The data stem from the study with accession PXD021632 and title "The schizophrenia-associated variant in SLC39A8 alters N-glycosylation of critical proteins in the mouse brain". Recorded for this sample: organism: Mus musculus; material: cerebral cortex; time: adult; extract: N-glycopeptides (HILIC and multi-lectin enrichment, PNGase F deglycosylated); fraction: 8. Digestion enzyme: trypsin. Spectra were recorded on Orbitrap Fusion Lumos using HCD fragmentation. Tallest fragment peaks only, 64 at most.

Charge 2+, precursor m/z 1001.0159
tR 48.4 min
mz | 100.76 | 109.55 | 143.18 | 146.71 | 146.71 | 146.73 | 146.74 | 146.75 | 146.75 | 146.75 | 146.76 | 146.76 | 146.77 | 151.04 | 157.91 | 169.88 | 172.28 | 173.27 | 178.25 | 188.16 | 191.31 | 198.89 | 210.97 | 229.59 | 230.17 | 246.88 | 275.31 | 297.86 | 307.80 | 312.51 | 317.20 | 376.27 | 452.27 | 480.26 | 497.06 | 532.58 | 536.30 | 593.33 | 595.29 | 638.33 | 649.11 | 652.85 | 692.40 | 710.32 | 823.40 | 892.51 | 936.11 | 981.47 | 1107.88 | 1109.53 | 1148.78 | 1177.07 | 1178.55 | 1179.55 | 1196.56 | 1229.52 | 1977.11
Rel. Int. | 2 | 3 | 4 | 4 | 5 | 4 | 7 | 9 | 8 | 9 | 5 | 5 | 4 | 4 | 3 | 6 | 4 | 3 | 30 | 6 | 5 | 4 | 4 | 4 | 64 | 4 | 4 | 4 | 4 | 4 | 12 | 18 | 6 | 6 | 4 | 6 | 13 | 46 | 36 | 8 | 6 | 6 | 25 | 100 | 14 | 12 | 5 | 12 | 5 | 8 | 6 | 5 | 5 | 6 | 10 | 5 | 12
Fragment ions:
- b4, 710.32
- tag ion, 230.17
- y3, 593.33
- b3, 595.29
- y4, 692.40
- y1, 376.27
- b5, 823.40
- y2, 536.30
- b1, 317.20
- y6, 892.51
- b7, 981.47
- b9, 1196.56
- b8, 1109.53
- a2, 452.27
- b2, 480.26
- b9-H2O 13C, 1179.55
- b9-H2O, 1178.55
Proposed peptide: [TMT6plex]-SYDN[Deamidated]ITGQSIVGC[Carbamidomethyl]K[TMT6plex]
Conf.: confident
Other possibilities: -
Elemental formula: C80[13C]8H143N19[15N]2O29S
Error: -5.9 ppm
Backbone bonds with an ion: 12 of 13
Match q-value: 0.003
Precursor neutral mass: 2000.017 Da
Residues whose order the peaks leave open: T6-G7